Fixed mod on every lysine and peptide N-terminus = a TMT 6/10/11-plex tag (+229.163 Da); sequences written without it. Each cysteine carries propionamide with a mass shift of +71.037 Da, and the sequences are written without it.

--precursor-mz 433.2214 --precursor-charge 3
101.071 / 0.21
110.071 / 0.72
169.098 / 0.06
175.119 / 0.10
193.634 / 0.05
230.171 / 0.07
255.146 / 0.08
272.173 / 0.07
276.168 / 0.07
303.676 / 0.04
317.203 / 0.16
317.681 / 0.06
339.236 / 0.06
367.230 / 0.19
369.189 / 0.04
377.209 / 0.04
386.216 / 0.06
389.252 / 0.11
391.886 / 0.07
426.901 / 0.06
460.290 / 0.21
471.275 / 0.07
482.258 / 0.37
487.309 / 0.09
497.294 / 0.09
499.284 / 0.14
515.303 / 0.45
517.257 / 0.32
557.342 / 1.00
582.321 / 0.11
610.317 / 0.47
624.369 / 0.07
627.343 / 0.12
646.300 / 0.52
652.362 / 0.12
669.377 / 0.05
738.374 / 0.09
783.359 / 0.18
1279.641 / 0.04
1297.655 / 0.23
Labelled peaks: immonium H 110.07; y1 175.12; tag ion 230.17; y2-NH3 255.15; y2 272.17; b1 317.20; b4-H2O(2+) 317.68; y3-NH3 369.19; y3 386.22; a3 487.31; b3-H2O 497.29; b3 515.30; y4 517.26; a4 624.37; y5 646.30; b4 652.36; y6 783.36; precursor 1297.66
Possible identities:
1. SPTHEMNPR: high
Mods: only the fixed ones | Explained intensity: 49% | Cleavages seen: 7 of 8 | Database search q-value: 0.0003 | Organism: Mus musculus | Observed mass: 1296.642 Da | Order not fixed by the main ion series: P2-T3

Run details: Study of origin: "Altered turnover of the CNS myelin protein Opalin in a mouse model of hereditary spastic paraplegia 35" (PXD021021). organism=Mus musculus. Myelin purified from brain by sucrose gradient; acetone precipitation, DTT reduction, acrylamide alkylation, trypsin digestion, TMTsixplex labelling, OFFGEL fractionation (12 fractions), StageTip desalting; Easy-nLC C18 60 min gradient, Orbitrap Velos HCD top10. Recorded for this sample: material: brain myelin; mixed conditions: wild type and FA2H knockout at 6, 13 and 17 months. Cleavage enzyme: trypsin. Run on LTQ Orbitrap Velos. Fragments with a clear isotope pattern were recalculated as singly charged ions.